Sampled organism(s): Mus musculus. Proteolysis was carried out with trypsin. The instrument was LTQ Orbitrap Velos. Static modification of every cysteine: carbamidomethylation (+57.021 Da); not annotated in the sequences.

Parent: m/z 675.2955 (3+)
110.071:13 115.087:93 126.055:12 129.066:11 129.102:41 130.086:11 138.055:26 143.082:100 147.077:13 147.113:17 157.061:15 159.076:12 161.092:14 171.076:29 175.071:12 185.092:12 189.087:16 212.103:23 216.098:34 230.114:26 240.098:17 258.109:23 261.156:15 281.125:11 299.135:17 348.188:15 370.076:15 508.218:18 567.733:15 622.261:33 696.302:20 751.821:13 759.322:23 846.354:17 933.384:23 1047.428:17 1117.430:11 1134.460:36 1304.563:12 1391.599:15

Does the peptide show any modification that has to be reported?
The answer is no.

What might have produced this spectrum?
AASSTSQSGLSNSSHNCSNK
Confidence in the match: 0.99

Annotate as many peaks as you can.
110.071 → immonium H
115.087 → a2
129.102 → y1-H2O
130.086 → y1-NH3
143.082 → b2
147.077 → internal SS-CO
147.113 → y1
157.061 → internal SS-H2O
159.076 → internal AS
161.092 → internal ST-CO
171.076 → internal ST-H2O
175.071 → internal SS
189.087 → internal ST
212.103 → b3-H2O
216.098 → internal SQ
230.114 → b3
261.156 → y2
299.135 → b4-H2O
348.188 → y3
508.218 → y4
567.733 → y10++
622.261 → y5
696.302 → y13++
751.821 → y14-NH3++
759.322 → y6
846.354 → y7
933.384 → y8
1047.428 → y9
1117.430 → y10-NH3
1134.460 → y10
1304.563 → y12
1391.599 → y13

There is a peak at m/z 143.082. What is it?
The ion observed at m/z 143.082 is b2. It represents the first 2 residues (AA), charge 1+.

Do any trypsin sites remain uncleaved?
None present.